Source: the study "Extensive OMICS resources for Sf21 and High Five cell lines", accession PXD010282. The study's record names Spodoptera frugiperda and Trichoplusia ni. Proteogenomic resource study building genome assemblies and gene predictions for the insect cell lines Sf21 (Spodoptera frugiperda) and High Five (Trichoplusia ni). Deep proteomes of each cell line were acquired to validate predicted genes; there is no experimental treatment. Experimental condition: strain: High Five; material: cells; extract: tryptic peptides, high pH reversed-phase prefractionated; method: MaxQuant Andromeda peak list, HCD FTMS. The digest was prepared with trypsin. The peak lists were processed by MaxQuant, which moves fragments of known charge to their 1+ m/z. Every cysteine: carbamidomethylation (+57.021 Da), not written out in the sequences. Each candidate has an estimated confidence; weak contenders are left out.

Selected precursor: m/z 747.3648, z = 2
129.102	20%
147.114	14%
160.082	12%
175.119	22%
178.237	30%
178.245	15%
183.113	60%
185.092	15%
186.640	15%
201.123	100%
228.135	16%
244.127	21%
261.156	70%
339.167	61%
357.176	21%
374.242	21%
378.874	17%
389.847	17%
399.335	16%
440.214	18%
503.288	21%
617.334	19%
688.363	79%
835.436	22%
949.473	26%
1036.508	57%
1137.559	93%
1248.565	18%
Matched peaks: y1 = 147.114, y2 = 261.156, y3 = 374.242, y4 = 503.288, y5 = 617.334, y6 = 688.363, y7 = 835.436, y8 = 949.473, y9 = 1036.508, y10 = 1137.559, b3 = 357.176, y1-H2O = 129.102, y2-NH3 = 244.127, y11-NH3 = 1248.565, b3-H2O = 339.167, b4-H2O = 440.214, a2 = 201.123, internal-VQ = 228.135
Candidate sequences:
- EVQTSNFANEINK (prob. 85%)
- EVQTSNFANELNK (prob. 10%)
Leucine and isoleucine cannot be told apart here.
PTMs: none
Theoretical neutral mass: 1492.7158 Da
Error: -0.5 ppm
Share of listed intensity explained: 76%
Measured neutral mass: 1492.715 Da